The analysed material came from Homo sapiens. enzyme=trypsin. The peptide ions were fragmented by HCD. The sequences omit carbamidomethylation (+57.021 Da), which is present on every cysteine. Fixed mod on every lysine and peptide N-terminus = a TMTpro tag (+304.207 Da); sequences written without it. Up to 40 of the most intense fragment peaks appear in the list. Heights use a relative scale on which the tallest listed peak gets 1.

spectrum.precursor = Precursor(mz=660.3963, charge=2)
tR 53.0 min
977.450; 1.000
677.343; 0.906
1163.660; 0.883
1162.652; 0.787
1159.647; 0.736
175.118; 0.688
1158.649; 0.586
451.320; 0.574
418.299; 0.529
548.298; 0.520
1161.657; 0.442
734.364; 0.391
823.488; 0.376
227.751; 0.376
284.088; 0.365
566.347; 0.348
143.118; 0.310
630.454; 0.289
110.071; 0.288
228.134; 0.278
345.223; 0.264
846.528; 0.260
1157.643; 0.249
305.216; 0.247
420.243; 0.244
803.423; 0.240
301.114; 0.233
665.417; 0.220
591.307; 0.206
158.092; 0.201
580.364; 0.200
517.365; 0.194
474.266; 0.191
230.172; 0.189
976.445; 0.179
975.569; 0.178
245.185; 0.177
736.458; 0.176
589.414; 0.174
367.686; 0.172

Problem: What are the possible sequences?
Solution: LVLSEEAVR - 99%

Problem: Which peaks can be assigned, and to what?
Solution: 158.092 [y1-NH3], 175.118 [y1], 305.216 [whole tag], 345.223 [y3], 418.299 [b1], 474.266 [y4], 517.365 [b2], 630.454 [b3], 803.423 [y7], 846.528 [b5], 975.569 [b6]

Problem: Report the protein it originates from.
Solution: Centrosomal protein of 72 kDa (CEP72, Q9P209), residues 8 to 16.